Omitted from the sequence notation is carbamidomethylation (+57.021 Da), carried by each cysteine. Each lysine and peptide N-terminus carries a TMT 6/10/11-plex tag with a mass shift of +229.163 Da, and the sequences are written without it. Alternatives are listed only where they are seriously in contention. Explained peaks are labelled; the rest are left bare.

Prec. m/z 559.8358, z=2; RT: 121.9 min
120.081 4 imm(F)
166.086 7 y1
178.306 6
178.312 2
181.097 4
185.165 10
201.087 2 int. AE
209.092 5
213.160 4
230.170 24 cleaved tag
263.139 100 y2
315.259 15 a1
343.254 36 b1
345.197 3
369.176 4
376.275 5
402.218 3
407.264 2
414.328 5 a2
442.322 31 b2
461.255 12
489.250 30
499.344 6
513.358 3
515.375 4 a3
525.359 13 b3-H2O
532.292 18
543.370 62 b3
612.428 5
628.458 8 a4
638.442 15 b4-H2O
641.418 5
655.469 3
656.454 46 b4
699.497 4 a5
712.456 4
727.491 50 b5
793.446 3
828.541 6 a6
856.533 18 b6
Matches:
* IVTIAEPF: 0.99
PTMs: only the fixed ones
Formula: C51[13C]4H88N9[15N]O14
Intensity explained: 77%
Backbone bonds with an ion: 7 of 7
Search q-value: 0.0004
Protein match: Glutamyl aminopeptidase (Enpep, P16406)
Protein positions: 883-890
Neutral mass: 1117.657 Da
Order not fixed by the main ion series: none

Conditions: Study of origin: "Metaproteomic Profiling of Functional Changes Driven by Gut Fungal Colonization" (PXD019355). The sample analysed here came from Mus musculus. The sample: material: jejunal tissue. Proteins were cut into peptides with trypsin. Spectra were acquired by HCD fragmentation; the instrument was Orbitrap Fusion Lumos.